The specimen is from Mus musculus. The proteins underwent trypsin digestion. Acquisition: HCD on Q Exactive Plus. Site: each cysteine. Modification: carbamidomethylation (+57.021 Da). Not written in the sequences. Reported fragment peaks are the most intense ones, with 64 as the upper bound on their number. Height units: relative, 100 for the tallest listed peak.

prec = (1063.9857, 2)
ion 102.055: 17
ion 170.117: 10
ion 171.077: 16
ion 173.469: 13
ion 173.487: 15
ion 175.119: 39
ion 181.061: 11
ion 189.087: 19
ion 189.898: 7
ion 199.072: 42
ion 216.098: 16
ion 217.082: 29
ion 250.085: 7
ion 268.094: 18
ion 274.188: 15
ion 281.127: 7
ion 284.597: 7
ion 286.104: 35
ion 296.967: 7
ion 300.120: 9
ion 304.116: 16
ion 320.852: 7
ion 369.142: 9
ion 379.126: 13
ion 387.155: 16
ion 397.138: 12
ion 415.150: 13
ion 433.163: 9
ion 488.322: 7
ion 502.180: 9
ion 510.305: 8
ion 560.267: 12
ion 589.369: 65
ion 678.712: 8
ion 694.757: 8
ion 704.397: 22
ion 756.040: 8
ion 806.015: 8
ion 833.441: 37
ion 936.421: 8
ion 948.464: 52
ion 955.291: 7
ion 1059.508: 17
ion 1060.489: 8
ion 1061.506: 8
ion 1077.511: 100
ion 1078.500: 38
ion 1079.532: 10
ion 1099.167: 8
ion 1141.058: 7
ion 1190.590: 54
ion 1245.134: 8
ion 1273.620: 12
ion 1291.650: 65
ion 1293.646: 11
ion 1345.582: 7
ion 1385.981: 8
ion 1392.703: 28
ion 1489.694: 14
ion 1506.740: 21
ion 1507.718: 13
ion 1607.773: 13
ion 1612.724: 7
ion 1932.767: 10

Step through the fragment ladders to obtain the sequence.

In neutral form, the 2+ precursor at m/z 1063.9857 has a mass of 2125.957 Da.

For the y series, read from the C-terminus and start from water plus a proton (19.018):
y1 175.119: +156.101 = R
y2 274.188: +99.069 = V
y 488.322: +214.134 = possibly L/I + T
y 589.369: +101.047 = T
y 704.397: +115.028 = D
y 833.441: +129.044 = E
y 948.464: +115.023 = D
y 1077.511: +129.047 = E
y 1190.590: +113.079 = L/I
y 1291.650: +101.060 = T
y 1392.703: +101.053 = T
y 1506.740: +114.037 = N
y 1607.773: +101.033 = T
From the end of the y ladder to the whole peptide (MH+): 519.19 = a gap that this step does not resolve

b ladder as read from the N-terminus, with a proton (1.007) as the base:
b2 217.082: +216.075 = possibly D + T, or E + S
b3 304.116: +87.034 = S
b4 433.163: +129.047 = E

From b 433.163, y 1607.773 and the neutral mass: 87.04 = S

Sequence with mass gaps: <gap 216.075>SESTNTTLEDEDT<gap 214.134>VR. I and L are not distinguished.

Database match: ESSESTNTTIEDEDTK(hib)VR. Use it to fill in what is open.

- ES: calculated 216.075, observed 216.075
- K(hib): calculated 214.132, observed 214.134
Peptide mass: 2125.950 Da (calculated).

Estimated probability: 0.90
Fragment matches: 175.119 -> y1 | 274.188 -> y2 | 488.322 -> y3 | 589.369 -> y4 | 704.397 -> y5 | 833.441 -> y6 | 948.464 -> y7 | 1077.511 -> y8 | 1190.590 -> y9 | 1291.650 -> y10 | 1392.703 -> y11 | 1506.740 -> y12 | 1607.773 -> y13 | 217.082 -> b2 | 304.116 -> b3 | 433.163 -> b4 | 1059.508 -> y8-H2O | 1060.489 -> y8-NH3 | 1273.620 -> y10-H2O | 1489.694 -> y12-NH3 | 199.072 -> b2-H2O | 286.104 -> b3-H2O | 415.150 -> b4-H2O | 502.180 -> b5-H2O | 102.055 -> a1 | 189.087 -> a2 | 216.098 -> int. TN